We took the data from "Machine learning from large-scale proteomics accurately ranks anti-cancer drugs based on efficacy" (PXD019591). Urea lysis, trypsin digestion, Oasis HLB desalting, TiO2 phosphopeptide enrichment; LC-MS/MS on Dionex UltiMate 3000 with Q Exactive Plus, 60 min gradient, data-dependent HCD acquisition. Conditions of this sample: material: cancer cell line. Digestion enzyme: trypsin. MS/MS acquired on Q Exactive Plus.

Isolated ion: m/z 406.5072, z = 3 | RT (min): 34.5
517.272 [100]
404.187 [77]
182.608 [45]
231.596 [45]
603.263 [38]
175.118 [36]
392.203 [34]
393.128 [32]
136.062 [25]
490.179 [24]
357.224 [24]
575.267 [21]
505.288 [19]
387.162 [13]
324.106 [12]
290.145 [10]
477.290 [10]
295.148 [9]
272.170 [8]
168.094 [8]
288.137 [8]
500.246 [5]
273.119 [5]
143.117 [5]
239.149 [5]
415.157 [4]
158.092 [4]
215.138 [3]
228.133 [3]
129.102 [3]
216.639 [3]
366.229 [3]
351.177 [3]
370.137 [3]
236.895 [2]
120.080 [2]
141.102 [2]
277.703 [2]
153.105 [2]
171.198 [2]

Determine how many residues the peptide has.
9 amino acid residues.

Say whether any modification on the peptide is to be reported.
Affirmative: phosphorylation on S1 and phosphorylation on S3.

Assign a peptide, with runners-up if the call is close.
S(ph)RS(ph)PLLNDR
Chance of being right: 99%
Not ruled out: none

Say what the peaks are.
m/z 158.092: y1-NH3
m/z 175.118: y1
m/z 228.133: LN internal
m/z 273.119: y2-NH3
m/z 290.145: y2
m/z 324.106: b2
m/z 387.162: y3-NH3
m/z 393.128: b3-H3PO4
m/z 404.187: y3
m/z 490.179: b4-H3PO4
m/z 500.246: y4-NH3
m/z 517.272: y4
m/z 603.263: b5-H3PO4

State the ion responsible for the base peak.
At m/z 517.272: y4, corresponding to the last 4 residues (LNDR), charge 1+.